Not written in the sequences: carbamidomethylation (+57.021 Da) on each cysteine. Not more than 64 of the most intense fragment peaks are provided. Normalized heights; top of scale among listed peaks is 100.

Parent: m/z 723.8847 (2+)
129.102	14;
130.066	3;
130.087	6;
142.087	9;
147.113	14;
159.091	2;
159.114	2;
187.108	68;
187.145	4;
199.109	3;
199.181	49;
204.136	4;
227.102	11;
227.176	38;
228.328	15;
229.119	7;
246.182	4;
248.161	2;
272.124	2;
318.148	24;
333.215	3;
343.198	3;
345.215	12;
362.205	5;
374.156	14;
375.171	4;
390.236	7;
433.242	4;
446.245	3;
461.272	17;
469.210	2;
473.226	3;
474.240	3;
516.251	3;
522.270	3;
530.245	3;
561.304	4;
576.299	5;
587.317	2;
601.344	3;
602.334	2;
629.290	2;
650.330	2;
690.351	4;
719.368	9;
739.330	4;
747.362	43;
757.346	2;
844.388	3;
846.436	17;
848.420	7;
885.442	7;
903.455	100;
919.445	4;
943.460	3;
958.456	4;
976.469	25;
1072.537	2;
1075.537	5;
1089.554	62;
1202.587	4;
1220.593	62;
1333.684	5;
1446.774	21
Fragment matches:
147.113 → y1 +K
246.182 → y2 +V
333.215 → y3 +S
390.236 → y4 +G
461.272 → y5 +A
576.299 → y6 +D
690.351 → y7 +N
747.362 → y8 +G
846.436 → y9 +V
903.455 → y10 +G
601.344 → b6
129.102 → y1-18
130.087 → y1-17
885.442 → y10-18
187.145 → a2
1446.774 → precursor
Likeliest peptide: TLVMVGVGNDAGSVK, probability 99%
Modified residues: none
Theoretical neutral mass: 1445.7548 Da
Precursor error: +0.0 ppm
Matched intensity: 34%
Bond coverage: 10 of 14
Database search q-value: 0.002
Protein: PilA1 (pilA1, D4P893)
Position in protein: 115-129
Measured neutral mass: 1445.755 Da
Stretches of unproven order: T1-V5

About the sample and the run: The sample derives from Kingella kingae PYKK081. Experimental condition: strain: KK03; genotype: wild type; material: purified type IV pili; medium: chocolate agar. The proteins had been digested by trypsin. Instrument: Orbitrap Exploris 480.